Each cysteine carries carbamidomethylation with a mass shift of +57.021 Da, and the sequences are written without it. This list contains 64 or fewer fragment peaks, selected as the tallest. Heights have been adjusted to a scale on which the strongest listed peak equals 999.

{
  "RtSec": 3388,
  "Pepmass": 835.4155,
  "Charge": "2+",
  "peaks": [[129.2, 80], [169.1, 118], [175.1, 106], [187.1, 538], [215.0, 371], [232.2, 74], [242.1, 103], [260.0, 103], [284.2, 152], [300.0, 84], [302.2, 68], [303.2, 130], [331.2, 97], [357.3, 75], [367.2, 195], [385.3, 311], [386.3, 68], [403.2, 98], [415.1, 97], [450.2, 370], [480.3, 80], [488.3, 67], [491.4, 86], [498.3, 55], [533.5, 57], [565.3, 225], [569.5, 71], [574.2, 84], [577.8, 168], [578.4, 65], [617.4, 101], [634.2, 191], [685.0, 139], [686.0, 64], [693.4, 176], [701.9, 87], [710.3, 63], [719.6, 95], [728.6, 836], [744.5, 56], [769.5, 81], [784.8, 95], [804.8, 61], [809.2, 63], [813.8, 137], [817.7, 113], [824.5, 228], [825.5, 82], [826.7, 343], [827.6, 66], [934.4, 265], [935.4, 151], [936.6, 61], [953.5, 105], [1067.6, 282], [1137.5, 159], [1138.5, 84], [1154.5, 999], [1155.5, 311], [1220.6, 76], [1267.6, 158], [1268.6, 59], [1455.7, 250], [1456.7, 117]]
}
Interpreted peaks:
1154.5  y10+
728.6  y13++
187.1  a2+
215.0  b2+
450.2  y4+
826.7  precursor-H2O++
385.3  b4-H2O+
1155.5  y10+ isotope
1067.6  y9+
1455.7  y13+
824.5  y7+
565.3  y5+
693.4  y6+
577.8  y10++
1137.5  y10-NH3+
1267.6  y11+
284.2  b3-H2O+
685.0  y12++
303.2  y3+
1456.7  y13+ isotope
175.1  y1+
953.5  y8+
403.2  b4+
784.8  y14++
1138.5  y10-NH3+ isotope
825.5  y7+ isotope
1220.6  b11+
232.2  y2+
386.3  b4-H2O+ isotope
302.2  b3+
488.3  a5+
1268.6  y11+ isotope
498.3  b5-H2O+
Ranked matches:
  TLSTISNEMKDFAGR [0.99]
Molecular formula: C70H116N20O25S; Calculated mass: 1668.8141 Da; Error: +1.4 ppm; Matched intensity: 71%; Bond coverage: 14 of 14; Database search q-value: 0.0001; Order not shown by the fragments: none

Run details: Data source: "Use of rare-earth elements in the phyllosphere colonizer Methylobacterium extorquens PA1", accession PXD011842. Origin (species): Methylorubrum extorquens PA1. Experimental condition: strain: PA1; material: bacterial cells; setting: in planta (Arabidopsis thaliana phyllosphere). Digestion enzyme: trypsin. Instrument = Orbitrap Fusion; fragmentation = HCD. Fragment masses are of low resolution, good to about 0.5 m/z.